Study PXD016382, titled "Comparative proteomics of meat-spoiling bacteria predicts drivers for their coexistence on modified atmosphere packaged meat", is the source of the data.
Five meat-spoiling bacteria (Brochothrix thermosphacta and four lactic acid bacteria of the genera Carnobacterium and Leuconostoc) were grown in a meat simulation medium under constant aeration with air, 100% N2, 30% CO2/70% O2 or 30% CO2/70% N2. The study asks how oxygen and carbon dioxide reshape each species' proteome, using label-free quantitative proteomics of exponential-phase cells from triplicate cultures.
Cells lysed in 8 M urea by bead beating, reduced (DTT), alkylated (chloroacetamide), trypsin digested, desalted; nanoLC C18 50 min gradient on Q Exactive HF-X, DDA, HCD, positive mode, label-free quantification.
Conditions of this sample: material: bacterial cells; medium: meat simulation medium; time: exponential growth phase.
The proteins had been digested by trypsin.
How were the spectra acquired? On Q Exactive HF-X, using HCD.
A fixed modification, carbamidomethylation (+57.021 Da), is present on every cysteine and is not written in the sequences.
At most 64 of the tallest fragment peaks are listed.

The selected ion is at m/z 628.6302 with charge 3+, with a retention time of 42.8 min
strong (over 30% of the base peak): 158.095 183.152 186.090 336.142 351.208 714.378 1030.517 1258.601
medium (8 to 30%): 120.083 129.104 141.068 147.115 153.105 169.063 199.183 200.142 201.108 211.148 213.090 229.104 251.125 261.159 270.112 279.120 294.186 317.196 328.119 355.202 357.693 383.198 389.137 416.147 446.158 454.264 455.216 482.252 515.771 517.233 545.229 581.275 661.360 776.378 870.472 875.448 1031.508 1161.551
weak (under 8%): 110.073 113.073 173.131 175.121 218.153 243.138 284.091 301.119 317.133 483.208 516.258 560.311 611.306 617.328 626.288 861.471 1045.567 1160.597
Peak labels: 714.38 -> y6, 158.10 -> a2, 186.09 -> b2, 1258.60 -> y11, 545.23 -> PMCGV internal, 328.12 -> DDP internal, 870.47 -> y8, 416.15 -> b4, 389.14 -> PMC internal, 446.16 -> PMCG internal, 357.69 -> y6 2+, 169.06 -> b2-NH3, 454.26 -> y4, 581.28 -> y10 2+, 1161.55 -> y10, 317.20 -> y3, 284.09 -> b3-NH3, 301.12 -> b3, 317.13 -> CGV internal, 175.12 -> y1, 626.29 -> b6, 110.07 -> imm. H, 617.33 -> y5
Ranked matches:
- NADDPIPMCGVPYHAAR, 99%
Mods: only the fixed ones
Error: +12.4 ppm
Share of listed intensity explained: 44%
From protein: DNA mismatch repair protein MutS (mutS, A0AAW8R8V5)
Organism: Carnobacterium divergens
Measured neutral mass: 1882.869 Da
Order not shown by the fragments: N1-A2, P5-I6, M8-C9, G10-V11
Probable co-eluting peptide: LISCHLGNGASITAIDGGK (3+), giving 147.12 -> y1, 261.16 -> y3, 560.31 -> y6, 611.31 -> b5, 661.36 -> y7